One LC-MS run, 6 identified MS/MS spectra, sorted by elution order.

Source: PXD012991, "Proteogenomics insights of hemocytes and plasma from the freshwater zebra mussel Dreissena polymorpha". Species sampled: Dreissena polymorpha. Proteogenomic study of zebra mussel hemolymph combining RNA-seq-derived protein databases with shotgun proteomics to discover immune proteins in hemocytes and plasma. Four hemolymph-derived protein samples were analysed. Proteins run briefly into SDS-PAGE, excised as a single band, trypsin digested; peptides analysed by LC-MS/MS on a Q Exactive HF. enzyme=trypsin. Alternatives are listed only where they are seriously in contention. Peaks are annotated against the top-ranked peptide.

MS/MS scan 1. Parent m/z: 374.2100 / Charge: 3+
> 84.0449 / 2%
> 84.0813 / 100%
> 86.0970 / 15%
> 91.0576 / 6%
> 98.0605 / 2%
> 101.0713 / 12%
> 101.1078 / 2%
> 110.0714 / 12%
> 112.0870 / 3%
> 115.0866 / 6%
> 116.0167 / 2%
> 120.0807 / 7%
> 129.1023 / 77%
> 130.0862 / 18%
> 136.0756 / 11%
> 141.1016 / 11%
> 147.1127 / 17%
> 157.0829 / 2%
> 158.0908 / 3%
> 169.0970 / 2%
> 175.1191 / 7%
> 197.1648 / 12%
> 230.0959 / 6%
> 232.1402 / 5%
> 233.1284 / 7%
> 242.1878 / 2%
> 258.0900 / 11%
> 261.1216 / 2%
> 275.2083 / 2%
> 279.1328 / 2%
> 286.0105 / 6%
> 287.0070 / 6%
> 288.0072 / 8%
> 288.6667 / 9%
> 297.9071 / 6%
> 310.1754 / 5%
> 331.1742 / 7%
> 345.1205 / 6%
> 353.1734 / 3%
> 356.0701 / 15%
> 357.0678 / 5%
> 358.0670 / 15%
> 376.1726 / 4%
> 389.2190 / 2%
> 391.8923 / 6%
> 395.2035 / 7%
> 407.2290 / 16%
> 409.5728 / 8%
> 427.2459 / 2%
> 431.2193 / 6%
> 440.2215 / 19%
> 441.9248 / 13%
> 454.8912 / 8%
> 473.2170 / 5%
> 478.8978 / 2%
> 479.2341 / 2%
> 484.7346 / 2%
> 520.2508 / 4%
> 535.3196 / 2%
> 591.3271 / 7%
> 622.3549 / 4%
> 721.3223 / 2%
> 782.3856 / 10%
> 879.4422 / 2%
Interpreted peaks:
147.1127 → y1
310.1754 → y2
407.2290 → y3
535.3196 → y4
622.3549 → y5
782.3856 → y6
879.4422 → y7
440.2215 → y7^2
242.1878 → b2
129.1023 → y1-18
130.0862 → y1-17
389.2190 → y3-18
431.2193 → y7-18^2
101.1078 → a1
345.1205 → int(PC(+57.02)S)
473.2170 → int(PC(+57.02)SK)
84.0813 → K-17 immonium
86.0970 → L/I immonium
136.0756 → Y immonium
Suggested sequence: KLPC(+57.02)SKPYK - 99%
Modified residues: carbamidomethylation on C4
Intensity explained: 54%
Observed mass: 1119.608 Da

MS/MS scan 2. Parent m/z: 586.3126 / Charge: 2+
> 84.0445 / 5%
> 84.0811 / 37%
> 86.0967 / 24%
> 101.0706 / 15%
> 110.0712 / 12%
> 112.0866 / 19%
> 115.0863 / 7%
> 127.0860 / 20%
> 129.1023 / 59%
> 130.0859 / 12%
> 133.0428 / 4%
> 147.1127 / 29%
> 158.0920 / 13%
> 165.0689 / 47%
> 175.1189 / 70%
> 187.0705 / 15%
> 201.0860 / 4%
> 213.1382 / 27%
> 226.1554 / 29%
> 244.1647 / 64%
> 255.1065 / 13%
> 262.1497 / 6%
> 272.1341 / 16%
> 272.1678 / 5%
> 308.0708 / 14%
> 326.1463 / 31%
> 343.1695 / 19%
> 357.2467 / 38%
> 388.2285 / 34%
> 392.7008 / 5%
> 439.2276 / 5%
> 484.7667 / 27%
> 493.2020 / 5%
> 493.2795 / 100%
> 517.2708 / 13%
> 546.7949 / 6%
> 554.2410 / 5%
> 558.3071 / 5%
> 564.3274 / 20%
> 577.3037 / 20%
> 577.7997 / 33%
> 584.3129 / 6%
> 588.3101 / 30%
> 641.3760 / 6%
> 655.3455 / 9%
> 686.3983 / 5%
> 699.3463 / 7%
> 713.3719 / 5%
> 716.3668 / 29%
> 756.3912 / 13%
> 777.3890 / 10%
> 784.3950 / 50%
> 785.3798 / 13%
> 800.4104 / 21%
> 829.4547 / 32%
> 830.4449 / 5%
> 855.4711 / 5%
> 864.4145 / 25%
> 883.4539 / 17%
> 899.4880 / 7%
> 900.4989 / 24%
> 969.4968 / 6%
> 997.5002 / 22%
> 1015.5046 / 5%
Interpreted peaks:
175.1189 → y1
388.2285 → y3
517.2708 → y4
588.3101 → y5
716.3668 → y6
829.4547 → y7
493.2795 → y8^2
187.0705 → b2
343.1695 → b3
584.3129 → b5
655.3455 → b6
784.3950 → b7
392.7008 → b7^2
883.4539 → b8
997.5002 → b9
158.0920 → y1-17
272.1341 → y2-17
699.3463 → y6-17
484.7667 → y8-17^2
326.1463 → b3-17
439.2276 → b4-17
855.4711 → a8
577.3037 → parent-18^2
577.7997 → parent-17^2
201.0860 → int(AE)
84.0445 → E-18 immonium
86.0967 → L/I immonium
101.0706 → Q immonium
112.0866 → R-17 immonium
Suggested sequence: ADRLQAEVNR - 99%
Modified residues: none
Intensity explained: 53%
Protein's organism: Dreissena polymorpha
Observed mass: 1170.611 Da

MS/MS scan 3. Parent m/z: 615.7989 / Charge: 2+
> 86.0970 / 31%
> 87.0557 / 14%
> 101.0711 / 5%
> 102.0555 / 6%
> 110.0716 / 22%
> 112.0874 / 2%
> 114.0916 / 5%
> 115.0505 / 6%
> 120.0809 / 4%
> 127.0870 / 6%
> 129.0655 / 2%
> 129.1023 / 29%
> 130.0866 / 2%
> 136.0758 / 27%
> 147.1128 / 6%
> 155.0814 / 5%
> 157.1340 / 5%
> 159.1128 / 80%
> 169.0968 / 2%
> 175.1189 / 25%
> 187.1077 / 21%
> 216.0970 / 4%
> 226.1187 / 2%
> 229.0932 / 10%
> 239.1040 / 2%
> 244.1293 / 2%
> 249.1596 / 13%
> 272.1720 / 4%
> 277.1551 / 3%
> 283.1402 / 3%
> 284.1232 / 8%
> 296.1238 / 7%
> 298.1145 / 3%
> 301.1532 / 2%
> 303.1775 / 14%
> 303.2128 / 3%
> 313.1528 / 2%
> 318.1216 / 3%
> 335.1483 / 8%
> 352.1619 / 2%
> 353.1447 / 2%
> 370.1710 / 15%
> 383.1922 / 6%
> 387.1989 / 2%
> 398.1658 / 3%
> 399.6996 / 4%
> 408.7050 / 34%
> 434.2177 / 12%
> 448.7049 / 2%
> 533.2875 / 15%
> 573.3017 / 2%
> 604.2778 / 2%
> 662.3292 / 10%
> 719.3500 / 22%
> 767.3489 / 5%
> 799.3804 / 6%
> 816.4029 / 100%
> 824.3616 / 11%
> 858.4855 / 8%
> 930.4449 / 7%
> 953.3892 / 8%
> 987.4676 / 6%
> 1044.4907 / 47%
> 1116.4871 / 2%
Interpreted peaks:
175.1189 → y1
335.1483 → y2
434.2177 → y3
533.2875 → y4
662.3292 → y5
719.3500 → y6
816.4029 → y7
408.7050 → y7^2
930.4449 → y8
987.4676 → y9
1044.4907 → y10
187.1077 → b2
244.1293 → b3
301.1532 → b4
318.1216 → y2-17
799.3804 → y7-17
399.6996 → y7-18^2
169.0968 → b2-18
226.1187 → b3-18
283.1402 → b4-18
398.1658 → b5-17
159.1128 → a2
115.0505 → int(GG)
127.0870 → int(PG-28)
155.0814 → int(PG)
229.0932 → int(GGN)
284.1232 → int(PGE)
383.1922 → int(PGEV)
87.0557 → N immonium
102.0555 → E immonium
112.0874 → R-17 immonium
Suggested sequence: SVGGNPGEVVC(+57.02)R - 99%
Modified residues: carbamidomethylation on C11
Intensity explained: 65%
Protein's organism: Dreissena polymorpha
Observed mass: 1229.583 Da

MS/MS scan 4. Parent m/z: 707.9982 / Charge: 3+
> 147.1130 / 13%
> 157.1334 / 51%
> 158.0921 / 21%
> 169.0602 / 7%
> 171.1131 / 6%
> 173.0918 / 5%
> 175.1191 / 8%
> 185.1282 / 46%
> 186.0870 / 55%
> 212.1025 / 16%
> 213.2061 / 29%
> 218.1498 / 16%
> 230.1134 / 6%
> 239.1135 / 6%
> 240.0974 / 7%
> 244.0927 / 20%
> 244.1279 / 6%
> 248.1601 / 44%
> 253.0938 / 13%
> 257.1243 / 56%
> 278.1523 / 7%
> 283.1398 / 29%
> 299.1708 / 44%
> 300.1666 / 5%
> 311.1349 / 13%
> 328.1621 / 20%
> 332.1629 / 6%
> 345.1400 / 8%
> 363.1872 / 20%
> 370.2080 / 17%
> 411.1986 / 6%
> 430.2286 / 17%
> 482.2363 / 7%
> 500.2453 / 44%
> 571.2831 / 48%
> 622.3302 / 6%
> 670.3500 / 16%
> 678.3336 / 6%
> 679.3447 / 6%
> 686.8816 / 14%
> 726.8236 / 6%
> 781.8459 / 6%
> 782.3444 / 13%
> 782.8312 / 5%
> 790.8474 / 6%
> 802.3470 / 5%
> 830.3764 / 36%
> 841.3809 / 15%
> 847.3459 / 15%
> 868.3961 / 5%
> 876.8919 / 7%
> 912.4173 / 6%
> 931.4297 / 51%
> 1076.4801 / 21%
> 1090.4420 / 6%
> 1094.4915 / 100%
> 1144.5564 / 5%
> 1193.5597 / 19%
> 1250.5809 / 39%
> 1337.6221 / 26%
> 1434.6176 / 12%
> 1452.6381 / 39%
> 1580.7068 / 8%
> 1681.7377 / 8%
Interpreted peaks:
147.1130 → y1
248.1601 → y2
363.1872 → y3
500.2453 → y4
571.2831 → y5
830.3764 → y7
931.4297 → y8
1094.4915 → y9
1193.5597 → y10
1250.5809 → y11
1337.6221 → y12
726.8236 → y13^2
1580.7068 → y14
790.8474 → y14^2
1681.7377 → y15
841.3809 → y15^2
876.8919 → y16^2
912.4173 → y17^2
185.1282 → b2
299.1708 → b3
370.2080 → b4
670.3500 → b7
1452.6381 → b14
173.0918 → y3-18^2
482.2363 → y4-18
1076.4801 → y9-18
781.8459 → y14-18^2
782.3444 → y14-17^2
1434.6176 → b14-18
157.1334 → a2
158.0921 → int(AN-28)
171.1131 → int(VA)
186.0870 → int(AN)
212.1025 → int(TQ-18)
230.1134 → int(TQ)
244.0927 → int(QD)
244.1279 → int(AAT)
253.0938 → int(HD)
257.1243 → int(ANA)
328.1621 → int(ANAA)
345.1400 → int(TQD)
Suggested sequence: IANAATQDSGVYTC(+57.02)VAHDTK - 99%
Modified residues: carbamidomethylation on C14
Intensity explained: 81%
Protein's organism: Dreissena polymorpha
Observed mass: 2120.973 Da

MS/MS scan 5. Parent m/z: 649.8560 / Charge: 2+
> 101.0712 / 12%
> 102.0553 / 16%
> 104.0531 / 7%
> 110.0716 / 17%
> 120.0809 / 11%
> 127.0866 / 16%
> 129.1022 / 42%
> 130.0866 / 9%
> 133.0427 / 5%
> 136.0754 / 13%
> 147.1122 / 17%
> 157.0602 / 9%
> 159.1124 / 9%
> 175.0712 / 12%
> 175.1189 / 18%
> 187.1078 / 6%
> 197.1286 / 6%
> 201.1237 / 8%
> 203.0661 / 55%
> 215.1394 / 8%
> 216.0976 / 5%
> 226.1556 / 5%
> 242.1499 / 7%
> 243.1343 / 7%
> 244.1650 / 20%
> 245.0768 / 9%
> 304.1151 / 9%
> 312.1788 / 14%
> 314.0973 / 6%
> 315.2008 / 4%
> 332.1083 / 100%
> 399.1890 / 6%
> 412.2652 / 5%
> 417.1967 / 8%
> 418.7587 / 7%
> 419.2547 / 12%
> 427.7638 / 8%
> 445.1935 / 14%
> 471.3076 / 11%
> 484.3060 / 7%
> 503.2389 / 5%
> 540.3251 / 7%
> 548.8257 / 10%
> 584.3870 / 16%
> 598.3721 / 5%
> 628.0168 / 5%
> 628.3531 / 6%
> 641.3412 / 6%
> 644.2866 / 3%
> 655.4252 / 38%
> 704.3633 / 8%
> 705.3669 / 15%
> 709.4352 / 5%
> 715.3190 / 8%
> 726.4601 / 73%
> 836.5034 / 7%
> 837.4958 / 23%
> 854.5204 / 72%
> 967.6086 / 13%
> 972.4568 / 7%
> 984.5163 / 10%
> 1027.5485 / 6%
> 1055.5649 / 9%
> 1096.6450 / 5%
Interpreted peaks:
147.1122 → y1
244.1650 → y2
315.2008 → y3
471.3076 → y4
584.3870 → y5
655.4252 → y6
726.4601 → y7
854.5204 → y8
427.7638 → y8^2
967.6086 → y9
484.3060 → y9^2
1096.6450 → y10
548.8257 → y10^2
203.0661 → b2
332.1083 → b3
445.1935 → b4
644.2866 → b6
715.3190 → b7
984.5163 → b9
129.1022 → y1-18
130.0866 → y1-17
226.1556 → y2-18
709.4352 → y7-17
837.4958 → y8-17
419.2547 → y8-17^2
314.0973 → b3-18
175.0712 → a2
304.1151 → a3
417.1967 → a4
641.3412 → parent-17^2
215.1394 → int(EI-28)
242.1499 → int(IQ)
243.1343 → int(EI)
245.0768 → int(DE)
412.2652 → int(AALR)
101.0712 → Q immonium
102.0553 → E immonium
Suggested sequence: SDEIQAALRAPK - 99%
Modified residues: none
Intensity explained: 74%
Protein's organism: Dreissena polymorpha
Observed mass: 1297.697 Da

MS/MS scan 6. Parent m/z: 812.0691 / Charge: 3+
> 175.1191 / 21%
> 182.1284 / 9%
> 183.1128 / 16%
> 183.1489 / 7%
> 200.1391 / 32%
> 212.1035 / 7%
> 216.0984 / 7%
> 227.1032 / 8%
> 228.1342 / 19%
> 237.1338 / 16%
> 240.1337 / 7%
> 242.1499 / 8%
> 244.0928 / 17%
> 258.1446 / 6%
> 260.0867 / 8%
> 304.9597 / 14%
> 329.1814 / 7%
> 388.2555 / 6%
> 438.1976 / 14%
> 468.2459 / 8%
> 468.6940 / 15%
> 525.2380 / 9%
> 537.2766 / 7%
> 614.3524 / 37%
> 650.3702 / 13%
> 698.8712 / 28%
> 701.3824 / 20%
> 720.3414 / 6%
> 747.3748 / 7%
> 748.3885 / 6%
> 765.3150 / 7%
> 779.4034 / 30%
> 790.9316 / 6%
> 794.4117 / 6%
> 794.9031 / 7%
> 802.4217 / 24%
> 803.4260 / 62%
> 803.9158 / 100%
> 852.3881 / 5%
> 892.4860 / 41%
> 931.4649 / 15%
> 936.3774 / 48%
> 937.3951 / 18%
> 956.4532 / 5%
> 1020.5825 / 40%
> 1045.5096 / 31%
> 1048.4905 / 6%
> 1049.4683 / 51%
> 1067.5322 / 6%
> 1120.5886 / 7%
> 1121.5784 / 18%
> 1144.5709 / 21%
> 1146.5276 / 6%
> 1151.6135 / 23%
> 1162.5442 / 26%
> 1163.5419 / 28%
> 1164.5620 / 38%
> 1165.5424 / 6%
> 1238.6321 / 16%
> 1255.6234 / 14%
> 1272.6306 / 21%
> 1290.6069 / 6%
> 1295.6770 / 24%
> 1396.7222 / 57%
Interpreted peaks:
388.2555 → y3
614.3524 → y5
701.3824 → y6
802.4217 → y7
931.4649 → y8
1045.5096 → y9
1144.5709 → y10
1272.6306 → y11
237.1338 → b2
765.3150 → b7
936.3774 → b9
468.6940 → b9^2
1049.4683 → b10
525.2380 → b10^2
1162.5442 → b11
1290.6069 → b12
258.1446 → y2-17
1255.6234 → y11-17
468.2459 → int(PELQ)
1163.5419 → b11+i
Suggested sequence: VHSDPNDGNLIQVNETSPELQK - 99%
Modified residues: none
Intensity explained: 34%
Protein's organism: Dreissena polymorpha
Observed mass: 2433.185 Da